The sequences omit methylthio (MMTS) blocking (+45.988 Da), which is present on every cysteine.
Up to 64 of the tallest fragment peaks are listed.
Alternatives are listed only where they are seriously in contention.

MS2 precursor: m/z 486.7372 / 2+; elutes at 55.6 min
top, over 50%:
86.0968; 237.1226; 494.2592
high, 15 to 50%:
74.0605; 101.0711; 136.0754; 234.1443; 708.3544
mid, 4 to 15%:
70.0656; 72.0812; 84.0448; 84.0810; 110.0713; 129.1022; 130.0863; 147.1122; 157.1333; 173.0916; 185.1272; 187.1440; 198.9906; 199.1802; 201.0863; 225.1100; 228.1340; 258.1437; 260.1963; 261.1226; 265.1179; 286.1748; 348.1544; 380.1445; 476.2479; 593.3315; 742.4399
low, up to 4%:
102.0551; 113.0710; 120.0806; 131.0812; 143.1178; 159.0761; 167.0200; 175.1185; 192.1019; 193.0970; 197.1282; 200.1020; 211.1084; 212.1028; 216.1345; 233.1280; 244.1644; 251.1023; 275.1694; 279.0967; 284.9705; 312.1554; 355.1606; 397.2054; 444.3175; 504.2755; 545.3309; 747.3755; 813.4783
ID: TYDVPYSK, 99%
Matched intensity: 64%
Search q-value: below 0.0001
Protein match: Vacuolar protein sorting-associated protein IST1 (IST1, P53843)
Position in protein: 179-186
Species: Saccharomyces cerevisiae
Precursor neutral mass: 971.460 Da
Order not shown by the fragments: T1-Y2
Fragment matches: {"a2": 237.1226, "y4": 494.2592, "y6": 708.3544, "Y immonium": 136.0754, "a1": 74.0605, "y2": 234.1443, "y1": 147.1122, "P immonium": 70.0656, "V immonium": 72.0812, "K-NH3 immonium": 84.0810, "y1-H2O": 129.1022, "y5": 593.3315, "b3": 380.1445, "b2": 265.1179, "internal-PYS": 348.1544, "internal-PY": 261.1226, "y1-NH3": 130.0863, "y4-H2O": 476.2479, "internal-VP": 197.1282, "y3": 397.2054, "y2-H2O": 216.1345, "internal-YD": 279.0967, "internal-PY-CO": 233.1280, "internal-DVP": 312.1554, "internal-YS": 251.1023}

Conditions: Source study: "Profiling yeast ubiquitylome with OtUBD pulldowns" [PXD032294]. Organism of origin: Saccharomyces cerevisiae. Sample details: material: whole cell lysate, affinity pulldown eluate; medium: YPD; time: mid-exponential phase. The proteins underwent trypsin digestion. Data were collected on Q Exactive.